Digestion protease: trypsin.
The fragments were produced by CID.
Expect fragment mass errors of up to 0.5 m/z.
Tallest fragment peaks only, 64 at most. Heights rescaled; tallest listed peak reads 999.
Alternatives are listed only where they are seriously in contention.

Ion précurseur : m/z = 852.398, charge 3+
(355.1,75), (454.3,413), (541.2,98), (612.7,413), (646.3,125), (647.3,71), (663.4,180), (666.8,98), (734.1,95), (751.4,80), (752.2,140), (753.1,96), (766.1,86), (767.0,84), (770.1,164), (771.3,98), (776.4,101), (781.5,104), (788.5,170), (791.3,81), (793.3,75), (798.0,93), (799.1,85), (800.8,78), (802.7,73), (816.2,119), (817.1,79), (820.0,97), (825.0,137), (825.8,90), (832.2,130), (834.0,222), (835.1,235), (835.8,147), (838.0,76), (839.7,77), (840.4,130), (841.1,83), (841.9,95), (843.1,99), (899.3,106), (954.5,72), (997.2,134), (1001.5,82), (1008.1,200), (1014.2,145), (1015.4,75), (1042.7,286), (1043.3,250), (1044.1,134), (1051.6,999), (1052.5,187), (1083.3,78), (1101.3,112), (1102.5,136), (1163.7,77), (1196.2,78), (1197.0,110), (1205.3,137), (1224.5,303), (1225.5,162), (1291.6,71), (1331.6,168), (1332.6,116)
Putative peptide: AGILVSPM[Oxidation]QSTETPLDFDDM[Oxidation]EVK
Confidence in the match: 0.90
Other contenders: none in contention
Mods: oxidation on M8 and oxidation on M20
Monoisotopic mass: 2554.1819 Da
Share of listed intensity explained: 43%
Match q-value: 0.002
Measured neutral mass: 2554.172 Da
Residues the ladder does not order: A1-L4, P7-E12, P14-L15, D18-K23
Interpreted peaks:
* 1051.6 = y18(2+)
* 454.3 = b5
* 612.7 = y10(2+)
* 1224.5 = y10
* 1008.1 = y17(2+)
* 663.4 = y11(2+)
* 1331.6 = b13
* 1225.5 = y10 iso1
* 1014.2 = y8
* 752.2 = y6
* 1205.3 = b22(2+) or y21-H2O(2+)
* 1332.6 = b13 iso1
* 899.3 = y7
* 541.2 = b6
* 666.8 = b13(2+)
* 820.0 = b16-H2O(2+)
* 1196.2 = b22-H2O(2+)
* 355.1 = b4
* 1015.4 = y8 iso1